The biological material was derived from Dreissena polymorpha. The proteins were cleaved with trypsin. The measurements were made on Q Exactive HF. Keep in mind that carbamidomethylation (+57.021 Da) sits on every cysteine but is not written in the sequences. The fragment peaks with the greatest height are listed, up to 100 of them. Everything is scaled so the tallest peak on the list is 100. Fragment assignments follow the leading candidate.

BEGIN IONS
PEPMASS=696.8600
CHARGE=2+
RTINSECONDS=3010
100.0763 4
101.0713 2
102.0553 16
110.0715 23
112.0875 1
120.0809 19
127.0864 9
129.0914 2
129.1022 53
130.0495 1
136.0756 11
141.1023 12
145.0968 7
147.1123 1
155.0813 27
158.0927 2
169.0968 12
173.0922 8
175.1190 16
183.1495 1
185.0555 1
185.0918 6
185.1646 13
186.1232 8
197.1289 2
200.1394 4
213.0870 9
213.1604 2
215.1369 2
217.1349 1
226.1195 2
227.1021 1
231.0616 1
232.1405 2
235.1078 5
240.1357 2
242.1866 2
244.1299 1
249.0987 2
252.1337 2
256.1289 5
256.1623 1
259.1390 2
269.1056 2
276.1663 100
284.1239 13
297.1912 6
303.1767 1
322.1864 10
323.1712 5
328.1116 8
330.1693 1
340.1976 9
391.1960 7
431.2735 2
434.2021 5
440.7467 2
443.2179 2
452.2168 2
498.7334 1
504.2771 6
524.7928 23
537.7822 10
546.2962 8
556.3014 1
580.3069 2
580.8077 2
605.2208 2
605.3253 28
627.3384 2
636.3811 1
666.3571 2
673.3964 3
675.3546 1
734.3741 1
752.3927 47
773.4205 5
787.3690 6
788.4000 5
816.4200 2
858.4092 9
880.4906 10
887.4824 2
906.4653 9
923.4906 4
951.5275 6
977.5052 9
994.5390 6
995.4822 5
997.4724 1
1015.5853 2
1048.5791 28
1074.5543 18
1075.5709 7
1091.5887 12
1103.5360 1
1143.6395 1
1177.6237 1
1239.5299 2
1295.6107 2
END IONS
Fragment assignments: 175.12 y1, 276.17 y2, 391.20 y3, 504.28 y4, 605.33 y5, 752.39 y6, 923.49 y7, 994.54 y8, 1091.59 y9, 546.30 y9++, 173.09 b2, 788.40 b7, 158.09 y1-NH3, 259.14 y2-NH3, 734.37 y6-H2O, 906.47 y7-NH3, 977.51 y8-NH3, 1074.55 y9-NH3, 537.78 y9-NH3++, 155.08 b2-H2O, 284.12 b3-H2O, 452.22 b5-H2O, 145.10 a2, 141.10 int. PA-CO, 169.10 int. PA, 197.13 int. TI-H2O, 215.14 int. TI, 227.10 int. EP, 340.20 int. PAK(carb), 102.06 Imm-E, 112.09 Imm-R-NH3, 120.08 Imm-F
Top candidate: ATEPAK(carb)FTIDTR
Estimated probability: 0.90
PTMs: carbamylation on K6 | Elemental formula: C60H97N17O21 | Monoisotopic mass: 1391.7045 Da | Species: Dreissena polymorpha | Residues whose order the peaks leave open: A1-T2